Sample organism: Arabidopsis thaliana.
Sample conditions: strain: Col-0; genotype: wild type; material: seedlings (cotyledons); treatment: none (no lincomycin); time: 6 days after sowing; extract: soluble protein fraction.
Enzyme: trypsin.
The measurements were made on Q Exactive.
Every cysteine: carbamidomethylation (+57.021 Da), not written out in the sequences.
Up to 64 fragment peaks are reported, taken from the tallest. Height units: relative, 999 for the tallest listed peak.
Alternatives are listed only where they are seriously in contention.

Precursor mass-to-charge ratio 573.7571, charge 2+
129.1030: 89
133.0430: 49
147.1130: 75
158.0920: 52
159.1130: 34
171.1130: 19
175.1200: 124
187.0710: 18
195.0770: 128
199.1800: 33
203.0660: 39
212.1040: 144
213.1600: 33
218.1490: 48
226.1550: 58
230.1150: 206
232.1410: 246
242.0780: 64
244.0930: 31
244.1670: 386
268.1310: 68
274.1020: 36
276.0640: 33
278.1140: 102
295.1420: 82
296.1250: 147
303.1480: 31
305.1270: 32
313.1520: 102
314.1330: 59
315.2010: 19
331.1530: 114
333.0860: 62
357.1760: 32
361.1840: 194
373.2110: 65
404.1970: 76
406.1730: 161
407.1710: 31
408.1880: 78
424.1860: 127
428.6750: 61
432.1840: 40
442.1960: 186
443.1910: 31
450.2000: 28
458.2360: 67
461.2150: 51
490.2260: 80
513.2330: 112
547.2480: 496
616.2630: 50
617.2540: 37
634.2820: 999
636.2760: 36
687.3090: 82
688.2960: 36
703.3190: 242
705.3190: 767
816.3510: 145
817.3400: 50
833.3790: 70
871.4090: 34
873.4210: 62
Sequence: [-17.0265]-QTTQASGEEGR (prob. 0.99)
PTMs: cyclisation to pyroglutamate on the N-terminus
Error: +4.1 ppm
Share of listed intensity explained: 63%
Bond coverage: 8 of 10
Neutral mass: 1145.500 Da
Explained peaks: 158.0920 [y1-NH3] | 175.1200 [y1] | 187.0710 [GE internal] | 195.0770 [b2-H2O] | 212.1040 [TQ-H2O internal] | 230.1150 [TQ internal] | 232.1410 [y2] | 274.1020 [SGE internal] | 296.1250 [b3-H2O] | 314.1330 [b3] | 361.1840 [y3] | 408.1880 [y8-H2O++] | 424.1860 [b4-H2O] | 442.1960 [b4] | 490.2260 [y4] | 513.2330 [b5] | 547.2480 [y5] | 617.2540 [y6-NH3] | 634.2820 [y6] | 687.3090 [y7-H2O] | 688.2960 [y7-NH3] | 705.3190 [y7] | 816.3510 [y8-NH3] | 833.3790 [y8]